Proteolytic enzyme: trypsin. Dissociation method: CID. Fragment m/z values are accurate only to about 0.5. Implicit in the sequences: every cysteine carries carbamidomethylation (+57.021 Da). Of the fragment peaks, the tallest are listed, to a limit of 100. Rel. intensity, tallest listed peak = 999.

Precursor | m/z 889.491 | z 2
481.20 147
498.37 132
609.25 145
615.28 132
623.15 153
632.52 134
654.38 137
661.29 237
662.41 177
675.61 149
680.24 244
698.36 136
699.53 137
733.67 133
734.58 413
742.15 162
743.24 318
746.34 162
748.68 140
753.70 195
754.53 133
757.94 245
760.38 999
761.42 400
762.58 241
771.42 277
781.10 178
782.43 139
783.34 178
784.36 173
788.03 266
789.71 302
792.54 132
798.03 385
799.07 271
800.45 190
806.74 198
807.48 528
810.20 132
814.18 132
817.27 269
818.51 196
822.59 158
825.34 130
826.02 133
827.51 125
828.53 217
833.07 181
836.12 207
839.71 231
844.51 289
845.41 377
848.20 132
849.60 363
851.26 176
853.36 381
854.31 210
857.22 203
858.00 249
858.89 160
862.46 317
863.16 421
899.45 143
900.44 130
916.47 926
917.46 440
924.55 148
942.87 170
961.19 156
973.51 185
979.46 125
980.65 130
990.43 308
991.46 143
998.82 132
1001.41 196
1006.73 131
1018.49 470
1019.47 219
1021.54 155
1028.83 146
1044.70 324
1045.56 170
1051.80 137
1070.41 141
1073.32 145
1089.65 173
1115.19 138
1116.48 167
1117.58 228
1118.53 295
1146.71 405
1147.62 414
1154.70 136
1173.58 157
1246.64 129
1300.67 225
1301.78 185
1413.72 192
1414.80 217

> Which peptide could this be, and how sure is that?
1) KFANSLVGVQQQLQAF	fairly high, 90%

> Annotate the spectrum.
661.29 [b6] | 734.58 [y6] | 760.38 [b7] | 761.42 [b7 iso1] | 800.45 [b8-NH3] | 817.27 [b8] | 862.46 [y7] | 899.45 [b9-NH3] | 916.47 [b9] | 917.46 [b9 iso1] | 1018.49 [y9] | 1019.47 [y9 iso1] | 1044.70 [b10] | 1045.56 [b10 iso1] | 1117.58 [y10] | 1300.67 [b12] | 1301.78 [b12 iso1] | 1413.72 [b13]

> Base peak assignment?
The identity of the m/z 760.38 peak is b7: the first 7 residues (KFANSLV), charge 1+.